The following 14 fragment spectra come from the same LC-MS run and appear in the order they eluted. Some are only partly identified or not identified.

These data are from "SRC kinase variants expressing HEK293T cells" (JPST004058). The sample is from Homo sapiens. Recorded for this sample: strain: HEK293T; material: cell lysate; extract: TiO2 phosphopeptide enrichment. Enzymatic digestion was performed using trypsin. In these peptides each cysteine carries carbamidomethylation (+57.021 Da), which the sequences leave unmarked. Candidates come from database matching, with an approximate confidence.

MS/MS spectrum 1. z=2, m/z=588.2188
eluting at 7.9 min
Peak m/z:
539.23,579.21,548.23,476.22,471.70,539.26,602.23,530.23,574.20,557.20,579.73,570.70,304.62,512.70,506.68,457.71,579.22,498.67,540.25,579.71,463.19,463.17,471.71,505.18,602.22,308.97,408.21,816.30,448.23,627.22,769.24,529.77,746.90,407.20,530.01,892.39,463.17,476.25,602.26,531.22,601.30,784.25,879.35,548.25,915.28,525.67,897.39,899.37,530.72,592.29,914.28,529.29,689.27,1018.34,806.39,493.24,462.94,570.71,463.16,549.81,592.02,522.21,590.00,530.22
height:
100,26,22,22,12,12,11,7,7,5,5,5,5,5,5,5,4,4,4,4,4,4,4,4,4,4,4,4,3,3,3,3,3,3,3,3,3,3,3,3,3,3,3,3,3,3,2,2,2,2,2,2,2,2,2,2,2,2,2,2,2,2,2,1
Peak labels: 505.18 y3, 602.23 y4, 769.24 y5, 463.17 y6^2, 506.68 y7^2, 407.20 b3, 574.20 b4, 914.28 b6, 457.71 y7-98^2, 476.22 b4-98, 816.30 b6-98, 539.23 precursor-98^2, 579.21 precursor-18^2, 579.71 precursor-17^2, 915.28 b6 13C
Best match: YSRS(+79.97)PY(+79.97)SR
Confidence: 98%
PTMs: phosphorylation on S4 and phosphorylation on Y6; Calculated mass: 1174.4210 Da; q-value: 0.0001

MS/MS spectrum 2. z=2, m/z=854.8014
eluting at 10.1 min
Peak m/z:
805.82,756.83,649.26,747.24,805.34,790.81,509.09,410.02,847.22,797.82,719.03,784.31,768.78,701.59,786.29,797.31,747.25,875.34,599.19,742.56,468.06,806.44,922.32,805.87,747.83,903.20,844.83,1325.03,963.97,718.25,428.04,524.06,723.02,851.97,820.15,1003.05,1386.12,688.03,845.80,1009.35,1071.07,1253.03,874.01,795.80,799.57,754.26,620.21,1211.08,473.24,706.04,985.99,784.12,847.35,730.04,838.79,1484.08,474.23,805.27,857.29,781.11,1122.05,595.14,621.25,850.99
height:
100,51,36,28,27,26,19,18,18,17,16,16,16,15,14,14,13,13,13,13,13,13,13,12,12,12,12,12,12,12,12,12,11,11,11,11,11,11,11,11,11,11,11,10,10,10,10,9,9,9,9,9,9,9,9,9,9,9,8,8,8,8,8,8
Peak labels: 473.24 y5, 747.24 y13^2, 1009.35 b9-98, 805.82 precursor-98^2, 845.80 precursor-18^2
Best match: SKPSS(+79.97)S(+79.97)EEDEGPGDK
Confidence: 15%
Other candidates: SKPS(+79.97)SS(+79.97)EEDEGPGDK, 15%; SKPS(+79.97)S(+79.97)SEEDEGPGDK, 15%; S(+79.97)KPSSS(+79.97)EEDEGPGDK, 5%
These differ only in where the modification sits.

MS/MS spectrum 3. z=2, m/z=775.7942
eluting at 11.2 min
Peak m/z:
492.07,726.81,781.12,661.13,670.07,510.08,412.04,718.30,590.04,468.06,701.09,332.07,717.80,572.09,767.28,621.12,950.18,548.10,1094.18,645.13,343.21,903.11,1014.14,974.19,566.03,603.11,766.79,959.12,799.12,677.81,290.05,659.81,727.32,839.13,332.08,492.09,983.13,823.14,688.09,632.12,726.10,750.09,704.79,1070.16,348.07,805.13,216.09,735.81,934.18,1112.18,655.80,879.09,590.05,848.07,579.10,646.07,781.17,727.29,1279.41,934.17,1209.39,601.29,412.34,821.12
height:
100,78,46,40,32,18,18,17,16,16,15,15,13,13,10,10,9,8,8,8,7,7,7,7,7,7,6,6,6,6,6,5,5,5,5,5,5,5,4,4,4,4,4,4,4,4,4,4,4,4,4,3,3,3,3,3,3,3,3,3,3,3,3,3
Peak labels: 343.21 y3, 601.29 y5, 1279.41 b10, 726.81 precursor-98^2, 766.79 precursor-18^2, 767.28 precursor-17^2
Best match: KTS(+79.97)QS(+79.97)EEEEAPR
Confidence: 40%
Other candidates: KT(+79.97)SQS(+79.97)EEEEAPR, 35%; KT(+79.97)S(+79.97)QSEEEEAPR, 10%
These differ only in where the modification sits.

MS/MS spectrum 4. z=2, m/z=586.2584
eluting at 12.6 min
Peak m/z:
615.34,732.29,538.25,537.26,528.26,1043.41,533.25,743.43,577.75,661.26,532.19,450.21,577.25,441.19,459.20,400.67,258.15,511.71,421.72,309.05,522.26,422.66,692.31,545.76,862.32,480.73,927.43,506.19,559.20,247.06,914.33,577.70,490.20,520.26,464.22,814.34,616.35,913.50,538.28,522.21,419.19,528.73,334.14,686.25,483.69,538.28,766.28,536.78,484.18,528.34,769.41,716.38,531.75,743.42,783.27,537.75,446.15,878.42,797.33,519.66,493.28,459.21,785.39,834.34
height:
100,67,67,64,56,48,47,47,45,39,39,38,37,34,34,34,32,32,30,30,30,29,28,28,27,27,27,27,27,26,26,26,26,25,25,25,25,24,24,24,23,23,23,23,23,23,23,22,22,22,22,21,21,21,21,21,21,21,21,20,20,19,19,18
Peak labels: 615.34 y5, 716.38 y6, 1043.41 y8, 522.21 y8^2, 783.27 b6, 785.39 y7-98, 459.20 b4-98, 814.34 b7-98, 927.43 b8-98, 464.22 b8-98^2, 537.26 precursor-98^2, 577.25 precursor-18^2, 577.75 precursor-17^2
Best match: KCS(+79.97)TPEEIK
Confidence: 90%
Other candidates: KCST(+79.97)PEEIK, 5%
These differ only in where the modification sits.
PTMs: phosphorylation on S3; Calculated mass: 1170.4992 Da; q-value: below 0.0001

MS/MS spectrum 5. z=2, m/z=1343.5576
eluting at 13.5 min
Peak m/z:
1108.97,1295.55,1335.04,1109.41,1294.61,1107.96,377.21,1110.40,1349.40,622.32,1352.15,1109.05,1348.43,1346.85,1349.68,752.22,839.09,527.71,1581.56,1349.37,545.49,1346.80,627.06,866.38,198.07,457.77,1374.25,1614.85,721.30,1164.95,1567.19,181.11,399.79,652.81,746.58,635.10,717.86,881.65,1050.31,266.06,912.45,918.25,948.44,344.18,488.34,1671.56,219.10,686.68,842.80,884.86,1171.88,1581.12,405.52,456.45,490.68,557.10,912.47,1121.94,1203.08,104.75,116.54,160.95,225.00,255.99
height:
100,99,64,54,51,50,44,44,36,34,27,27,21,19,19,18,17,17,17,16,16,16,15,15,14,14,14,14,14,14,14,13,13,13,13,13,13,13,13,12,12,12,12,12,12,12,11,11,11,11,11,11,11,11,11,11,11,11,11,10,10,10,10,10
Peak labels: 377.21 y3, 622.32 y6, 1107.96 y24^2, 1335.04 precursor-17^2
Best match: ASPSENNAGGGSPSSGSGGNPT(+79.97)NTSGTTR
Confidence: 30%
Other candidates: ASPSENNAGGGSPSSGS(+79.97)GGNPTNTSGTTR, 10%
These differ only in where the modification sits.

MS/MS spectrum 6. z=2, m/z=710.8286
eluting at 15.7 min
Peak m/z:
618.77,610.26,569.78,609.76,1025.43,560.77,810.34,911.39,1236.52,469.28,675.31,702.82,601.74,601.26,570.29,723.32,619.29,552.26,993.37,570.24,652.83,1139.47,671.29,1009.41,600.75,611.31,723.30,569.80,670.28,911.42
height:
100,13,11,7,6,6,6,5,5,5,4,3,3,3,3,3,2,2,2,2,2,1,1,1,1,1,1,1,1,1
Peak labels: 469.28 y4, 723.30 y6, 810.34 y7, 911.39 y8, 1025.43 y9, 1139.47 y10, 570.24 y10^2, 1236.52 y11, 618.77 y11^2, 675.31 y12^2, 611.31 b6, 569.78 y11-98^2, 609.76 y11-18^2, 610.26 y11-17^2, 601.26 internal PNNTSS
Best match: ALPNNTSSS(+79.97)PQPK
Confidence: 75%
Other candidates: ALPNNTSS(+79.97)SPQPK, 20%
These differ only in where the modification sits.

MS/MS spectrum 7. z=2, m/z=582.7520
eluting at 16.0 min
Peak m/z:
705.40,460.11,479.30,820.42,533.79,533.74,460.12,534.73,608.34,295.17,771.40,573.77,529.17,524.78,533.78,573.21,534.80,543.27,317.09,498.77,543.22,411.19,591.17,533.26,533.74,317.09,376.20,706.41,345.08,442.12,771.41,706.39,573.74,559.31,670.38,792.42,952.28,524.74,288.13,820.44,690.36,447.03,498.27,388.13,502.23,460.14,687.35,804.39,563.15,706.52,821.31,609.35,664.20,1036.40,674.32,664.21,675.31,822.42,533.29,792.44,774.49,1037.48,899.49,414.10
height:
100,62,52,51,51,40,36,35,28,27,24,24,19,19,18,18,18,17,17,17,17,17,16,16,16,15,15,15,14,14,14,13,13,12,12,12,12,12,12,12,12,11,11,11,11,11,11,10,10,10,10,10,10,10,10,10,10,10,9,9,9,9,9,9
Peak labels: 479.30 y4, 608.34 y5, 705.40 y6, 820.42 y7, 345.08 b2, 460.12 b3, 317.09 a2, 573.74 precursor-18^2
Best match: TY(+79.97)DPEGFKK
Confidence: 98%
PTMs: phosphorylation on Y2; Calculated mass: 1163.4900 Da

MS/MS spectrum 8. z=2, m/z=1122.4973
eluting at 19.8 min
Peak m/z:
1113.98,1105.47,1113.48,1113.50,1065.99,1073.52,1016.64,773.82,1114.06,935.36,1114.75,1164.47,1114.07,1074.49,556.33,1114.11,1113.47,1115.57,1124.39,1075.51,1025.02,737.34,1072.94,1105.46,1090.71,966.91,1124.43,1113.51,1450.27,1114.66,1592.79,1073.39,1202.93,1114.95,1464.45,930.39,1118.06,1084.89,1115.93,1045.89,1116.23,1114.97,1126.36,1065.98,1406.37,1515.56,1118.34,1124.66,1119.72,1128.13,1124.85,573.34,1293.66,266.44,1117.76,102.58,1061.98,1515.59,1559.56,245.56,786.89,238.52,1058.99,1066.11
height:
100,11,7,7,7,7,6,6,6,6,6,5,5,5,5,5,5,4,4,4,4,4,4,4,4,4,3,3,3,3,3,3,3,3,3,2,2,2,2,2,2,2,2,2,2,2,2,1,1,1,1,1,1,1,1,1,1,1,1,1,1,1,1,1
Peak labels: 556.33 y4, 737.34 y5, 1113.51 b11, 1113.47 y8-18, 1073.52 precursor-98^2, 1113.48 precursor-18^2, 1113.98 precursor-17^2
Best match: QGSITSPQANEQS(+79.97)VT(+79.97)PQRR
Confidence: 20%
Other candidates: QGS(+79.97)ITSPQANEQSVT(+79.97)PQRR, 20%; QGSITS(+79.97)PQANEQSVT(+79.97)PQRR, 10%; QGSIT(+79.97)SPQANEQSVT(+79.97)PQRR, 5%
These differ only in where the modification sits.

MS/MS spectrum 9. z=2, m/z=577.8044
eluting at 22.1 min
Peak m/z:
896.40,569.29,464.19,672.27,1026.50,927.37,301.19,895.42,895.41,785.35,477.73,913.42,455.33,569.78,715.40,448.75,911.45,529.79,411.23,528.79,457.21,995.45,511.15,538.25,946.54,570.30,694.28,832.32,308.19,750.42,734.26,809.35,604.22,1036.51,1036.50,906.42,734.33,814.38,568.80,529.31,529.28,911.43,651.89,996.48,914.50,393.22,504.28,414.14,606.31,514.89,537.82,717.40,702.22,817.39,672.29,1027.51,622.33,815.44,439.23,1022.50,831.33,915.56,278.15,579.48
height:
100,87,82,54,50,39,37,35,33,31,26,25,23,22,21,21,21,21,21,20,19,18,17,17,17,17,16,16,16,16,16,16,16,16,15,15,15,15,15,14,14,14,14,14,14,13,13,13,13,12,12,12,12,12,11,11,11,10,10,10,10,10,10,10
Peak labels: 301.19 y3, 672.27 y6, 785.35 y7, 913.42 y8, 457.21 y8^2, 1026.50 y9, 911.45 b8, 896.40 y8-17, 568.80 precursor-18^2, 569.29 precursor-17^2, 414.14 internal IY(+79.97)G
Best match: KLQIY(+79.97)GAGPK
Confidence: 99%
PTMs: phosphorylation on Y5; Calculated mass: 1153.5897 Da; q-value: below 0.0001

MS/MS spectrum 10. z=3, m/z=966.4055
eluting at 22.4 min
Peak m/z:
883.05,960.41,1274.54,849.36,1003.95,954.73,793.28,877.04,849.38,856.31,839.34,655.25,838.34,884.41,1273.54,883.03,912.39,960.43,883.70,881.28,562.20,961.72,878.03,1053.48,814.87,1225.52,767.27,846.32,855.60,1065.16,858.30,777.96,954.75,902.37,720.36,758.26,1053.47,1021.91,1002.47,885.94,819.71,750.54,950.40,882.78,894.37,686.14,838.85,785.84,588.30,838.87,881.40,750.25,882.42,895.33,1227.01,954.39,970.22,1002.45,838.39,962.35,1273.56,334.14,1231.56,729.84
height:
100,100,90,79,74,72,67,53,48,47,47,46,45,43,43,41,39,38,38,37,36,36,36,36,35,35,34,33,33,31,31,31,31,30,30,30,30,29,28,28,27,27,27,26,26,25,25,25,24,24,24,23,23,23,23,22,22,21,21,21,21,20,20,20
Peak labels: 720.36 y6, 729.84 y13^2, 881.40 y16^2, 1002.45 y19^2, 1273.54 y23^2, 849.36 y23^3, 883.05 y24^3, 793.28 b6, 838.34 b15^2, 902.37 b16^2, 588.30 y5-17, 334.14 b3-18, 960.41 precursor-18^3
Best match: YSTPTY(+79.97)TGGQSESHVQSASEDTVTER
Confidence: 90%
PTMs: phosphorylation on Y6; Calculated mass: 2896.2036 Da

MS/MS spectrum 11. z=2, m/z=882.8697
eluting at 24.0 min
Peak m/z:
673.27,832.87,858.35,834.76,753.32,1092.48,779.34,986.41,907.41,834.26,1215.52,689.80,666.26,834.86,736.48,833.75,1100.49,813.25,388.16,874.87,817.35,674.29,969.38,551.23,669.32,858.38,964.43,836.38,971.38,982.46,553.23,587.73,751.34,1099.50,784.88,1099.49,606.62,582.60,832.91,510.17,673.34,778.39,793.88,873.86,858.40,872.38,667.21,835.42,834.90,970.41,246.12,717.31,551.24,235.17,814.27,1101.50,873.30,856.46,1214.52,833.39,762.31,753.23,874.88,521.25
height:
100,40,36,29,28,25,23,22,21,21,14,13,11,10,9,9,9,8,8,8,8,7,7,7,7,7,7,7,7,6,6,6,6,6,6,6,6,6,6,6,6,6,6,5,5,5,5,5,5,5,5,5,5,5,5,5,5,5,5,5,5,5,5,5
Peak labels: 673.27 y5, 858.35 y7, 986.41 y8, 1099.49 y9, 1214.52 y10, 753.32 y12^2, 817.35 y13^2, 388.16 b3, 551.23 b4, 666.26 b5, 779.34 b6, 907.41 b7, 964.43 b8, 1092.48 b9, 969.38 y8-17, 762.31 b6-17, 751.34 a6, 873.86 precursor-18^2
Best match: MQQYDLQGQPY(+79.97)GTR
Confidence: 90%
PTMs: phosphorylation on Y11; Calculated mass: 1763.7338 Da; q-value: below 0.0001

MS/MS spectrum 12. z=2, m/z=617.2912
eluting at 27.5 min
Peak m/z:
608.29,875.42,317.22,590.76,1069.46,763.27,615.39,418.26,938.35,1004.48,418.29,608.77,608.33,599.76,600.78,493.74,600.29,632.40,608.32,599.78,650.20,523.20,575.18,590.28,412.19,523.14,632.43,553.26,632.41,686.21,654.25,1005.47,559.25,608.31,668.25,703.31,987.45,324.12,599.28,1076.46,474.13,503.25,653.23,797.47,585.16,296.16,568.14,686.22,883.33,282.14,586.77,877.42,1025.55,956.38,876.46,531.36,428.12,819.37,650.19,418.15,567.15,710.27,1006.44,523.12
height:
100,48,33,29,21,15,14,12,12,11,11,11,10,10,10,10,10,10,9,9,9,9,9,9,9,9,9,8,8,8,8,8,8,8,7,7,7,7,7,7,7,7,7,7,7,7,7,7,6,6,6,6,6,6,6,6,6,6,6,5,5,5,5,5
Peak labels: 317.22 y3, 418.26 y4, 632.40 y6, 875.42 y7, 1004.48 y8, 553.26 y9^2, 987.45 y8-17, 493.74 y8-18^2, 585.16 b4-17, 686.21 b5-17, 956.38 b8-18, 1069.46 b9-18, 608.29 precursor-18^2, 608.77 precursor-17^2, 474.13 internal TEY(+79.97), 575.18 internal TEY(+79.97)T
Best match: QTEY(+79.97)TLTGLK
Confidence: 99%
PTMs: phosphorylation on Y4; Calculated mass: 1232.5690 Da; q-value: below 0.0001

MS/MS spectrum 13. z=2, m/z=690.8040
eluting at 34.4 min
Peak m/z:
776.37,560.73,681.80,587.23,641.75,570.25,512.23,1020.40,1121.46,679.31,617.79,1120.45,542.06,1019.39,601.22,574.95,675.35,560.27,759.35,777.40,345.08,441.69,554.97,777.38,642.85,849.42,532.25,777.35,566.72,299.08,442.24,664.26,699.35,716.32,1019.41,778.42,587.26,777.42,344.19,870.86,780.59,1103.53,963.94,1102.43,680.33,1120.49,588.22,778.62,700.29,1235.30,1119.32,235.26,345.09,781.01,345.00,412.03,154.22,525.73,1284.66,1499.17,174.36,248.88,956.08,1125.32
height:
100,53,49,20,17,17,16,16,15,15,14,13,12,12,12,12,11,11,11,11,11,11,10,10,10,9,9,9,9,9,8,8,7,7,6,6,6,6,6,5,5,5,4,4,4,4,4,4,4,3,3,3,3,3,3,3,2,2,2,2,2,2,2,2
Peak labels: 532.25 y4, 679.31 y5, 776.37 y6, 1019.41 y7, 1120.45 y8, 560.73 y8^2, 759.35 y6-17, 1102.43 y8-18, 344.19 b3-18, 587.23 b4-18, 681.80 precursor-18^2, 345.09 internal TY(+79.97), 1121.46 y8 13C
Best match: FITY(+79.97)PFDQNR
Confidence: 99%
PTMs: phosphorylation on Y4; Calculated mass: 1379.5911 Da; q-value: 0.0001

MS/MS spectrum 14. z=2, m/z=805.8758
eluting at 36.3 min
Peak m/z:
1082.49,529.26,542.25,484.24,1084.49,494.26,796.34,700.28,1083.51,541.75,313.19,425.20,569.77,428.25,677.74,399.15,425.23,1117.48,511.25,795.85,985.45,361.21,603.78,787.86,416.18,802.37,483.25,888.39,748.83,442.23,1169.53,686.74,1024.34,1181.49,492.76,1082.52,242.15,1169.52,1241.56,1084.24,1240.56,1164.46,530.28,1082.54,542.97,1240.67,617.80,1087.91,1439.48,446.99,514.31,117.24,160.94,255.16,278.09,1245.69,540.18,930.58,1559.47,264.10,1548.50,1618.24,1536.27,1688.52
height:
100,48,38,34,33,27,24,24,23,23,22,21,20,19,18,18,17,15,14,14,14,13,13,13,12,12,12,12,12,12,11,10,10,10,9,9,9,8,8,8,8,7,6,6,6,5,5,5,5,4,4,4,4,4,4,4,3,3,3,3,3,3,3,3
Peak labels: 888.39 y6, 985.45 y7, 1082.49 y8, 541.75 y8^2, 1169.52 y9, 1240.56 y10, 442.23 b4, 529.26 b5, 425.20 b4-17, 511.25 b5-18, 313.19 internal LQA
Best match: ELQASPPDLY(+79.97)IER
Confidence: 90%
PTMs: phosphorylation on Y10; Calculated mass: 1609.7389 Da; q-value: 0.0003